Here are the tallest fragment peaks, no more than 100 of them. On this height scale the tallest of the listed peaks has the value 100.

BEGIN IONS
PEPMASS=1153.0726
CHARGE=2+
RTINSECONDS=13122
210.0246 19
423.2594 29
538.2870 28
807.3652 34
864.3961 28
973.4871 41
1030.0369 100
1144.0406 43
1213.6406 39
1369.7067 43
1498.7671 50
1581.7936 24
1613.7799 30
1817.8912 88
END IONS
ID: MDLKGFDEGVFESIKADYLK
How sure: fairly high
Mods: none
Formula: C105H161N23O33S
Theoretical neutral mass: 2304.1348 Da
Backbone bonds with an ion: 8 of 19
Neutral mass: 2304.131 Da
Residues whose order the peaks leave open: M1-D2, G5-F6, E8-V10, F11-A16, Y18-K20
Ions assigned:
- y3, 423.26
- y4, 538.29
- b7, 807.37
- y17^2+, 973.49
- y18^2+, 1030.04
- y10, 1213.64
- y13, 1498.77
- y14, 1613.78
- y16, 1817.89

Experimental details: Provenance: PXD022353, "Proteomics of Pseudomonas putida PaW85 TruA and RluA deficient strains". Biological source: Pseudomonas putida KT2440. For digestion, trypsin was used. The mass spectrometer was LTQ Orbitrap XL.